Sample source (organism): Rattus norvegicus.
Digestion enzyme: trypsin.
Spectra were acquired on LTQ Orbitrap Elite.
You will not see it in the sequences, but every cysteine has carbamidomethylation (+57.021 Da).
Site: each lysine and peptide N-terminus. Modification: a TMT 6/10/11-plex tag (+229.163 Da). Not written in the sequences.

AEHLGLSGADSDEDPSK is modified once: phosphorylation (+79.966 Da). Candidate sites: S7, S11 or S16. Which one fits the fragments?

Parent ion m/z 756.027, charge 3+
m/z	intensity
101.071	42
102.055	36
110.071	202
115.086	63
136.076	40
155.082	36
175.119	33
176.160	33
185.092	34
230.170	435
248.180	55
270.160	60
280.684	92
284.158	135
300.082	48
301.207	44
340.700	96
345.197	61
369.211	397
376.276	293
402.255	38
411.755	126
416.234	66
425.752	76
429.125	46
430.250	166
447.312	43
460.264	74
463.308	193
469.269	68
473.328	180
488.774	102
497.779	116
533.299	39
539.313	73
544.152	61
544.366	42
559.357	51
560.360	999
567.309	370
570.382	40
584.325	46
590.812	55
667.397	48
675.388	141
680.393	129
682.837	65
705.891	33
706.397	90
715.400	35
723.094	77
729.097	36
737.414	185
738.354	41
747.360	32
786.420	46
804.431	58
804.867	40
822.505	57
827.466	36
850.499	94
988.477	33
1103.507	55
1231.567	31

The modification is located at S11, i.e. AEHLGLSGADS(+79.97)DEDPSK. Fits S11, not S7: b7++ at 469.269, b8++ at 497.779 and b10++ at 590.812. Judged by y2 at 463.308, y3 at 560.360 and y4 at 675.388, the fit is to S11 and not to S16.

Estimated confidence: very strong, 99%
Peak identities: 376.276 y1, 463.308 y2, 560.360 y3, 280.684 y3++, 675.388 y4, 804.431 y5, 301.207 b1, 430.250 b2, 567.309 b3, 284.158 b3++, 680.393 b4, 340.700 b4++, 737.414 b5, 369.211 b5++, 850.499 b6, 425.752 b6++, 469.269 b7++, 497.779 b8++, 533.299 b9++, 590.812 b10++, 786.420 y5-H2O, 988.477 y7-H3PO4, 1103.507 y8-H3PO4, 1231.567 y10-H3PO4, 460.264 b7-H2O++, 488.774 b8-H2O++, 682.837 b12-H3PO4++, 747.360 b13-H3PO4++, 804.867 b14-H3PO4++, 402.255 a2, 539.313 a3, 822.505 a6, 185.092 internal-PS, 102.055 Imm-E, 110.071 Imm-H, 230.170 intact tag